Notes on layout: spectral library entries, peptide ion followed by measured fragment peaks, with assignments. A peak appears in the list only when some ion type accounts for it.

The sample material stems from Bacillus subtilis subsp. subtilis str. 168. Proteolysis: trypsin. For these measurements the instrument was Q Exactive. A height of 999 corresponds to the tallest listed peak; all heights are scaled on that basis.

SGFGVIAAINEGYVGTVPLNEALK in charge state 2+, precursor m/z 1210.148
(120.081 55) (F immonium)
(129.103 22) (y1-H2O)
(147.113 50) (y1)
(211.143 27) (int. PL)
(244.094 29) (int. NE)
(292.130 39) (b3)
(325.189 46) (int. PLN)
(331.139 23) (b4-H2O)
(331.235 56) (y3)
(349.152 133) (b4)
(430.208 92) (b5-H2O)
(448.219 259) (b5)
(454.228 31) (int. PLNE)
(460.276 35) (y4)
(525.270 39) (int. PLNEA)
(533.311 48) (a6)
(543.292 56) (b6-H2O)
(561.304 80) (b6)
(574.321 74) (y5)
(604.347 43) (a7)
(614.332 73) (b7-H2O)
(632.342 76) (b7)
(638.351 24) (int. PLNEAL)
(675.380 23) (a8)
(685.371 82) (b8-H2O)
(703.384 175) (b8)
(767.426 33) (y7-NH3)
(784.458 999) (y7)
(816.461 58) (b9)
(883.516 44) (y8)
(984.580 34) (y9)
(1041.593 365) (y10)
(1140.658 124) (y11)
(1303.712 33) (y12)
(1360.740 251) (y13)
(1489.780 35) (y14)
(1603.826 304) (y15)
(1699.891 34) (y16-NH3)
(1716.919 61) (y16)
(1787.937 126) (y17)
(1858.976 192) (y18)
(1972.063 56) (y19)
Estimated probability: 99%

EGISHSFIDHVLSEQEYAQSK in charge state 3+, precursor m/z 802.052
(110.072 651) (H immonium)
(120.081 81) (F immonium)
(129.102 246) (y1-H2O)
(130.086 105) (y1-NH3)
(136.076 145) (Y immonium)
(147.113 183) (y1)
(187.071 118) (b2)
(216.134 61) (y2-H2O)
(225.098 96) (int. SH)
(234.146 190) (y2)
(300.155 47) (b3)
(344.192 49) (y3-H2O)
(362.203 66) (y3)
(369.174 45) (b4-H2O)
(433.244 166) (y4)
(524.247 46) (b5)
(596.301 120) (y5)
(602.794 99) (b11-H2O++)
(709.850 53) (y12++)
(725.350 91) (y6)
(767.370 66) (y13++)
(831.406 56) (b15-H2O++)
(836.388 45) (y7-NH3)
(853.404 84) (y7)
(904.920 104) (b16++)
(968.448 125) (b9-H2O)
(982.457 108) (y8)
(986.458 368) (b9)
(1069.481 477) (y9)
(1095.525 450) (a10)
(1105.508 512) (b10-H2O)
(1123.517 999) (b10)
(1182.563 690) (y10)
(1194.591 122) (a11)
(1222.585 385) (b11)
(1281.628 124) (y11)
(1317.655 71) (b12-H2O)
(1335.662 128) (b12)
(1404.687 56) (b13-H2O)
(1679.811 81) (b15)
(1790.828 64) (b16-H2O)
(1880.892 118) (y16)
(1954.908 515) (b17-NH3)
(2104.997 136) (y18)
Estimated probability: 99%

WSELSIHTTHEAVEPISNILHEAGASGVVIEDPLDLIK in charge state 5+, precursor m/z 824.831
(129.103 82) (y1-H2O)
(130.087 99) (y1-NH3)
(147.113 134) (y1)
(159.092 93) (W immonium)
(185.165 233) (int. VI-CO)
(213.160 197) (int. VI)
(215.139 121) (int. EL-CO)
(243.134 163) (int. EL)
(260.198 49) (y2)
(326.171 182) (int. VEP)
(342.202 70) (int. VIE)
(358.161 64) (int. IED)
(373.280 80) (y3)
(439.254 72) (int. VEPI)
(601.389 40) (y5)
(661.310 48) (b11++)
(698.447 862) (y6)
(813.473 543) (y7)
(884.778 102) (b24+++)
(924.498 66) (y8-H2O)
(937.467 48) (b26+++)
(942.515 692) (y8)
(950.474 272) (b17-H2O++)
(956.482 105) (b27+++)
(1055.598 642) (y9)
(1154.659 172) (y10)
(1298.125 68) (b23++)
(1392.650 281) (b12)
(1491.729 333) (b13)
(1620.766 999) (b14)
(1717.812 103) (b15)
(2014.974 49) (b18-NH3)
(2723.337 533) (b25)
(2792.365 337) (b26-H2O)
(2810.370 94) (b26)
(2849.380 974) (b27-H2O)
(2867.371 761) (b27)
(2938.462 147) (a28)
(2966.434 509) (b28)
Estimated probability: 99%

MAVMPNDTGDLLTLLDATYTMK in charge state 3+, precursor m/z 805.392
(104.053 64) (M immonium)
(129.102 88) (y1-H2O)
(130.086 53) (y1-NH3)
(136.076 82) (Y immonium)
(147.113 168) (y1)
(175.090 165) (a2)
(187.144 219) (int. LT-CO)
(197.129 96) (int. LT-H2O)
(199.181 83) (int. LL-CO)
(203.085 544) (b2)
(212.103 55) (int. PN)
(215.140 145) (int. LT)
(227.176 52) (int. LL)
(278.153 126) (y2)
(302.153 999) (b3)
(327.130 117) (int. PND)
(379.201 213) (y3)
(405.201 67) (a4)
(428.178 42) (int. PNDT)
(433.194 169) (b4)
(542.267 150) (y4)
(600.227 327) (int. PNDTGD)
(643.309 142) (y5)
(714.348 265) (y6)
(829.376 739) (y7)
(942.460 674) (y8)
(1032.408 281) (b10)
(1055.548 253) (y9)
(1145.497 233) (b11)
(1156.595 393) (y10)
(1269.670 36) (y11)
(1341.611 216) (b13-H2O)
(1981.983 43) (y18)
Estimated probability: 99%